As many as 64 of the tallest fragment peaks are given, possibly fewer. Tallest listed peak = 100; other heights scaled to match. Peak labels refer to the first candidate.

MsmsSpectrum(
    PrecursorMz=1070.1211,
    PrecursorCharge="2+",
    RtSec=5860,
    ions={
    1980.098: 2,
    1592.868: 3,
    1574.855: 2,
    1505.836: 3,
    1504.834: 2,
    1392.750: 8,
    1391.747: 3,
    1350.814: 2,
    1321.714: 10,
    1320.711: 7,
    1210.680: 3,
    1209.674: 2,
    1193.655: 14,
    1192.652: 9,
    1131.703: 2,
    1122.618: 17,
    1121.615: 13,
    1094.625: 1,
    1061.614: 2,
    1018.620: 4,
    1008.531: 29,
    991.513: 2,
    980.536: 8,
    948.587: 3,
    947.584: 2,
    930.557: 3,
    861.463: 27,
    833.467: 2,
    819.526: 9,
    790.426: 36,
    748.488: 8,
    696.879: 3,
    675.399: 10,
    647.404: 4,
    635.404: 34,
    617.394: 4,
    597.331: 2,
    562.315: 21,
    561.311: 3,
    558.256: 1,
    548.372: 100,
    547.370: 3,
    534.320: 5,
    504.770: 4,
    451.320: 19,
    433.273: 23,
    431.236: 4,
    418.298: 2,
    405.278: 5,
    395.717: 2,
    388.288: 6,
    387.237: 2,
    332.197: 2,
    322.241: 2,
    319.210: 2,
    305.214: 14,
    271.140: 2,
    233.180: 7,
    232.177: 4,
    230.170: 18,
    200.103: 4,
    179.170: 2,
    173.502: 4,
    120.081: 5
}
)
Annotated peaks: 451.320 is y1+; 548.372 is y2+; 635.404 is y3+; 748.488 is y4+; 819.526 is y5+; 947.584 is y6+; 1018.620 is y7+; 1131.703 is y8+; 433.273 is b1+; 562.315 is b2+; 675.399 is b3+; 790.426 is b4+; 861.463 is b5+; 1008.531 is b6+; 1121.615 is b7+; 1192.652 is b8+; 1320.711 is b9+; 1391.747 is b10+; 1504.834 is b11+; 617.394 is y3-H2O+; 930.557 is y6-NH3+; 991.513 is b6-NH3+; 405.278 is a1+; 534.320 is a2+; 647.404 is a3+; 833.467 is a5+; 980.536 is a6+; 1061.614 is precursor-NH3++; 200.103 is internal AQ; 271.140 is internal AQA; 332.197 is internal AFL; 120.081 is imm F; 305.214 is tag ion; 948.587 is y6+ 13C; 1122.618 is b7+ 13C; 1321.714 is b9+ 13C
Peptide: (+304.21)-QELDAFLAQALSPK(+304.21)
ID confidence: almost certain
Elemental formula: C85[13C]14H161N19[15N]4O28 | Precursor error: +2.1 ppm | Explained intensity: 80% | Bond coverage: 13 of 13 | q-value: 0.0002 | Measured neutral mass: 2138.228 Da

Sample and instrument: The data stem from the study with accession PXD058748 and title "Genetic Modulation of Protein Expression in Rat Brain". Sample origin: Rattus norvegicus. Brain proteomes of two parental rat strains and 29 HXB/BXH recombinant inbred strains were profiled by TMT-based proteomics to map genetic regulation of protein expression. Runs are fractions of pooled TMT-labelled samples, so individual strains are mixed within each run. The sample: material: whole brain. Digestion was done with trypsin. How were the spectra acquired? On Orbitrap Fusion, using HCD.